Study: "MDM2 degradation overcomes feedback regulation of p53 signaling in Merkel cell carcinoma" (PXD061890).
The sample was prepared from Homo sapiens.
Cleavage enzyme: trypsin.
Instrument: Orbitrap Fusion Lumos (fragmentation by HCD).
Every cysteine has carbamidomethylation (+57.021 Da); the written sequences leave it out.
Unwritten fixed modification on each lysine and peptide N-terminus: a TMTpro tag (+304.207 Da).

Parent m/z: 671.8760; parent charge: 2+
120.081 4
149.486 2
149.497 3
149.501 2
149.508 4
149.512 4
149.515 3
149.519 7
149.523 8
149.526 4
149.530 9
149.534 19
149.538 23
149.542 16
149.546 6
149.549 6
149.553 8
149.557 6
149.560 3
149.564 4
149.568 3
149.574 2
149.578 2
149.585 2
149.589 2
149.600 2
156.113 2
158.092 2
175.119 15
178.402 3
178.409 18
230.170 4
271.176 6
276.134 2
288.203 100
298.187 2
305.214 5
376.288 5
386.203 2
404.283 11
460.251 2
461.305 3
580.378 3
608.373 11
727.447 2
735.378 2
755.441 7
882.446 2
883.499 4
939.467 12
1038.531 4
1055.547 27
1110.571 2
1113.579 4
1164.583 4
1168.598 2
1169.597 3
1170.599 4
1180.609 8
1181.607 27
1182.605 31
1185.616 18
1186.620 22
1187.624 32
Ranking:
#1 VGFFQGDIR, confident
Observed mass: 1341.737 Da
Ions assigned: {"175.119": "y1 +R", "288.203": "y2 +I", "460.251": "y4 +GD", "735.378": "y6 +FQ", "882.446": "y7 +F", "939.467": "y8 +G", "404.283": "b1 +V", "461.305": "b2 +G", "608.373": "b3 +F", "755.441": "b4 +F", "883.499": "b5 +Q", "1055.547": "b7 +GD", "158.092": "y1-NH3", "271.176": "y2-NH3", "386.203": "y3-NH3", "376.288": "a1", "580.378": "a3", "727.447": "a4", "120.081": "immonium F", "305.214": "tag ion"}